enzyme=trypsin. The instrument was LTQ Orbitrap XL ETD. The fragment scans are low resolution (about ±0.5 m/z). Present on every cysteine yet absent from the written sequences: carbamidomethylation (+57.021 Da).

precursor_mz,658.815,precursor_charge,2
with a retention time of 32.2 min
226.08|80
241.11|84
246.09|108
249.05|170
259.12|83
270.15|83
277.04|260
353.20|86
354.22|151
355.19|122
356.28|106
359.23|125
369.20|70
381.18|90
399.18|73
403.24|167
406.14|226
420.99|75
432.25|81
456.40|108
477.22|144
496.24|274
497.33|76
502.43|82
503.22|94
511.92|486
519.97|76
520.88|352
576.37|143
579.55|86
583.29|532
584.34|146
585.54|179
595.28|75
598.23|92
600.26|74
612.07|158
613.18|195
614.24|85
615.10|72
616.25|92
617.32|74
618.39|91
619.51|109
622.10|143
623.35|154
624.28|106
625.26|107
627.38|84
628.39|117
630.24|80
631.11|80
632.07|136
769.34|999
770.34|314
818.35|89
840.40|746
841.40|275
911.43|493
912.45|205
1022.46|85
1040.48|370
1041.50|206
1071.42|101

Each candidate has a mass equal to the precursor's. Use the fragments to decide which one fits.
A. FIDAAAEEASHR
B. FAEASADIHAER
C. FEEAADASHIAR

Candidate C. In terms of matched b and y ions, the counts are 2 for A, 4 for B and 16 for C.

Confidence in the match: 99%
Ions assigned:
mz,ion
246.09,y(2)
359.23,y(3)
496.24,y(4)
583.29,y(5)
769.34,y(7)
840.40,y(8)
420.99,y(8)^2+
911.43,y(9)
456.40,y(9)^2+
1040.48,y(10)
520.88,y(10)^2+
277.04,b(2)
406.14,b(3)
477.22,b(4)
1071.42,b(10)
1022.46,y(10)-H2O
511.92,y(10)-H2O^2+
259.12,b(2)-H2O
249.05,a(2)
497.33,y(4) isotope
584.34,y(5) isotope
770.34,y(7) isotope
841.40,y(8) isotope
912.45,y(9) isotope
1041.50,y(10) isotope